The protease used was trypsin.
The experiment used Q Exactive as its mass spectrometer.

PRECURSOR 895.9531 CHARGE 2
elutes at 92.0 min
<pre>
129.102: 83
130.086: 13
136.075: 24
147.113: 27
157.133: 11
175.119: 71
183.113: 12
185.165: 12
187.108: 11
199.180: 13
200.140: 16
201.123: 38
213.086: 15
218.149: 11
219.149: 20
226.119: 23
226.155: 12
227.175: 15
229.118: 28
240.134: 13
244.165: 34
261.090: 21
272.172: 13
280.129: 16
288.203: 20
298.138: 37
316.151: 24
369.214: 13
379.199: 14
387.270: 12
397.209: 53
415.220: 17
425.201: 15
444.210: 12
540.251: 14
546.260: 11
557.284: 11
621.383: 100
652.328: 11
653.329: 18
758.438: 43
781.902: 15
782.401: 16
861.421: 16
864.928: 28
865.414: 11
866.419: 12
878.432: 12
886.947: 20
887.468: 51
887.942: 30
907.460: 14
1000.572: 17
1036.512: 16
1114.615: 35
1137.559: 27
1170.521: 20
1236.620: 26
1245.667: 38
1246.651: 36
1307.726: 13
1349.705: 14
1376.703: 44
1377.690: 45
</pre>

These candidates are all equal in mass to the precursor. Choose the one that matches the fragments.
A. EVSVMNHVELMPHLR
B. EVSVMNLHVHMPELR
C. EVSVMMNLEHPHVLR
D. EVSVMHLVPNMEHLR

Final answer: C, EVSVMMNLEHPHVLR.

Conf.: firm
Fragment ions: 175.119 is y1+; 187.108 is internal VS; 201.123 is a2+; 229.118 is b2+; 288.203 is y2+; 298.138 is b3-H2O+; 316.151 is b3+; 387.270 is y3+; 397.209 is b4-H2O+; 415.220 is b4+; 546.260 is b5+; 621.383 is y5+; 758.438 is y6+; 781.902 is y13++; 782.401 is y13++ isotope; 886.947 is parent-H2O++; 1000.572 is y8+; 1114.615 is y9+; 1170.521 is b10+; 1245.667 is y10+; 1376.703 is y11+